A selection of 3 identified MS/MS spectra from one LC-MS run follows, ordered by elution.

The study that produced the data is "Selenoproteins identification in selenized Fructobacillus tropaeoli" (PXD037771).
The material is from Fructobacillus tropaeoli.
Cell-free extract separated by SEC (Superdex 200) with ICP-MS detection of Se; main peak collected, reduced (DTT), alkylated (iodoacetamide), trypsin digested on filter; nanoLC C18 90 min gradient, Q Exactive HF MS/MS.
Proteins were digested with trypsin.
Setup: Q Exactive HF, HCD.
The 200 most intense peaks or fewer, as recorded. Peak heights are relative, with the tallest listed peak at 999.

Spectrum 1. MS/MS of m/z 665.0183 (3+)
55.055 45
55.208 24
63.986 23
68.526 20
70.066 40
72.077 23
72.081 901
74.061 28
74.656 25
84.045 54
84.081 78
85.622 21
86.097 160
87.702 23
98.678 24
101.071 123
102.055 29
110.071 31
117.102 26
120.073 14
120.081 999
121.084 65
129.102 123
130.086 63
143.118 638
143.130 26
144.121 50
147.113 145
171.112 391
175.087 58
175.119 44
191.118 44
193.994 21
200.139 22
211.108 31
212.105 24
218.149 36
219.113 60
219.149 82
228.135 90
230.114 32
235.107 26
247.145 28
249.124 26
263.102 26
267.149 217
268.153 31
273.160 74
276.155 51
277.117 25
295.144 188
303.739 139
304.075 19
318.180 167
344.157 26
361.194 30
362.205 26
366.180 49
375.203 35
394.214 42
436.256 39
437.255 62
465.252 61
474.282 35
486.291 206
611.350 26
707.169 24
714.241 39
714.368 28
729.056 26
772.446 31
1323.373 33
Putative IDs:
* VAFFVQTNQGEGTKPLEK: 90%
Modified residues: none
Molecular formula: C90H141N23O28
Mass error: +0.7 ppm
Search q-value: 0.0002
What each peak is:
| m/z | ion |
|---|---|
| 120.081 | Imm-F |
| 72.081 | Imm-V |
| 143.118 | a2 |
| 171.112 | b2 |
| 267.149 | FF-CO internal |
| 486.291 | y4 |
| 295.144 | FF internal |
| 318.180 | b3 |
| 86.097 | Imm-L/I |
| 147.113 | y1 |
| 129.102 | y1-H2O |
| 101.071 | Imm-Q |
| 228.135 | VQ internal |
| 219.149 | FV-CO internal |
| 84.081 | Imm-K-NH3 |
| 121.084 | Imm-F 13C |
| 130.086 | y1-NH3 |
| 437.255 | a4 |
| 465.252 | b4 |
| 219.113 | AF internal |
| 84.045 | Imm-E-H2O |
| 276.155 | y2 |
| 144.121 | a2 13C |
| 366.180 | AFF internal |
| 191.118 | AF-CO internal |
| 394.214 | FFV internal |
| 70.066 | Imm-P |
| 375.203 | FVQ internal |
| 230.114 | QT internal |
| 268.153 | FF-CO internal 13C |
| 102.055 | Imm-E |
| 74.061 | y1^2 |
| 247.145 | FV internal |
| 344.157 | QTN internal |
| 200.139 | VQ-CO internal |

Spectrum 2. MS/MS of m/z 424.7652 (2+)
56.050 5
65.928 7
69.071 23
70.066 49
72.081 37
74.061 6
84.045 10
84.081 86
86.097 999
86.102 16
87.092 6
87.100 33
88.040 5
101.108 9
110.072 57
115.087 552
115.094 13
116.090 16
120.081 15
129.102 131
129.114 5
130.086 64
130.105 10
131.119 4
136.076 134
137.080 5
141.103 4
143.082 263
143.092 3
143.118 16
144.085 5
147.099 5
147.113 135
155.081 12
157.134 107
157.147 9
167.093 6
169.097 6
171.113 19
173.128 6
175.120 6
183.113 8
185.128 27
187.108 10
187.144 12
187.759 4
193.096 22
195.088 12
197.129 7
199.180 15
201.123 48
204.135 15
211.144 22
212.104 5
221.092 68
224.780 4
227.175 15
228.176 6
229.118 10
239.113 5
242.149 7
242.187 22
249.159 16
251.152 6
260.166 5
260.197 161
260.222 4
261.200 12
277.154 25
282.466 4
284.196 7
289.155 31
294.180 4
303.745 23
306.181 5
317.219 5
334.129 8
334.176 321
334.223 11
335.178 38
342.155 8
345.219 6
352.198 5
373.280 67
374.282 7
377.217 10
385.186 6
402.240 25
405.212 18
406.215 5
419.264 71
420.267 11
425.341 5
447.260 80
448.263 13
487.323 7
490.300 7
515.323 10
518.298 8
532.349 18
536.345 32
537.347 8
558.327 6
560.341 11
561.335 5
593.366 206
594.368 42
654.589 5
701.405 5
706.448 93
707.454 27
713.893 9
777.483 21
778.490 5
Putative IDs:
* AALGYLLK: 99%
Modified residues: none
Molecular formula: C41H69N9O10
Mass error: -1.1 ppm
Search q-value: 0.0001
What each peak is:
| m/z | ion |
|---|---|
| 86.097 | Imm-L/I |
| 115.087 | a2 |
| 334.176 | LGY internal |
| 143.082 | b2 |
| 593.366 | y5 |
| 260.197 | y2 |
| 147.113 | y1 |
| 136.076 | Imm-Y |
| 129.102 | y1-H2O |
| 157.134 | AL-CO internal |
| 706.448 | y6 |
| 84.081 | Imm-K-NH3 |
| 447.260 | LGYL internal |
| 221.092 | GY internal |
| 373.280 | y3 |
| 130.086 | y1-NH3 |
| 594.368 | y5 13C |
| 335.178 | LGY internal 13C |
| 87.100 | Imm-L/I 13C |
| 536.345 | y4 |
| 185.128 | AL internal |
| 707.454 | y6 13C |
| 277.154 | YL internal |
| 242.187 | y2-H2O |
| 193.096 | GY-CO internal |
| 777.483 | y7 |
| 171.113 | LG internal |
| 405.212 | ALGY internal |
| 143.118 | LG-CO internal |
| 249.159 | YL-CO internal |
| 116.090 | a2 13C |
| 199.180 | LL-CO internal |
| 227.175 | LL internal |
| 448.263 | LGYL internal 13C |
| 261.200 | y2 13C |
| 130.105 | y1-H2O 13C |
| 101.108 | Imm-K |
| 537.347 | y4 13C |
| 374.282 | y3 13C |
| 242.149 | ALG internal |
| 228.176 | LL internal 13C |
| 406.215 | ALGY internal 13C |
| 778.490 | y7 13C |
| 144.085 | b2 13C |
| 137.080 | Imm-Y 13C |
| 260.166 | y4-NH3^2 |

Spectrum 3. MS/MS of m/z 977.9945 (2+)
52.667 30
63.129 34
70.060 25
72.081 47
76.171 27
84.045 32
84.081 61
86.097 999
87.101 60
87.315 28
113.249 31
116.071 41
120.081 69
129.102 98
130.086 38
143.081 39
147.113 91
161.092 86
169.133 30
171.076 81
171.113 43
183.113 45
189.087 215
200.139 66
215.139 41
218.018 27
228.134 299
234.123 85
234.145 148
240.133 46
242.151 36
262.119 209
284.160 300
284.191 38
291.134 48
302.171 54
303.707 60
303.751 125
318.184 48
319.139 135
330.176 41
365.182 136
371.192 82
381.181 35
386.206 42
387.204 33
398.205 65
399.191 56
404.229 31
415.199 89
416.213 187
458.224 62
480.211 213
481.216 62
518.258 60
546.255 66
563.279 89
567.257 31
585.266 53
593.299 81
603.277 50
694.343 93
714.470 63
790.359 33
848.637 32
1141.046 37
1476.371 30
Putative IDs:
* STLNFGLATDIQTLDMSK: 99%
Modified residues: none
Molecular formula: C84H139N21O30S
Mass error: +1.4 ppm
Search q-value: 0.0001
What each peak is:
| m/z | ion |
|---|---|
| 86.097 | Imm-L/I |
| 284.160 | b3-H2O |
| 228.134 | LN internal |
| 189.087 | b2 |
| 480.211 | y4 |
| 262.119 | NF internal |
| 416.213 | b4 |
| 234.145 | y2 |
| 365.182 | y3 |
| 319.139 | NFG internal |
| 129.102 | y1-H2O |
| 694.343 | y6 |
| 147.113 | y1 |
| 563.279 | b5 |
| 161.092 | a2 |
| 234.123 | NF-CO internal |
| 171.076 | b2-H2O |
| 593.299 | y5 |
| 120.081 | Imm-F |
| 200.139 | LN-CO internal |
| 546.255 | b5-NH3 |
| 398.205 | b4-H2O |
| 458.224 | TDIQ internal |
| 481.216 | y4 13C |
| 84.081 | Imm-K-NH3 |
| 87.101 | Imm-L/I 13C |
| 399.191 | b4-NH3 |
| 302.171 | b3 |
| 603.277 | b6-NH3 |
| 318.184 | FGL internal |
| 171.113 | GL internal |
| 215.139 | TL internal |
| 130.086 | y1-NH3 |
| 242.151 | IQ internal |
| 84.045 | Imm-Q-NH3 |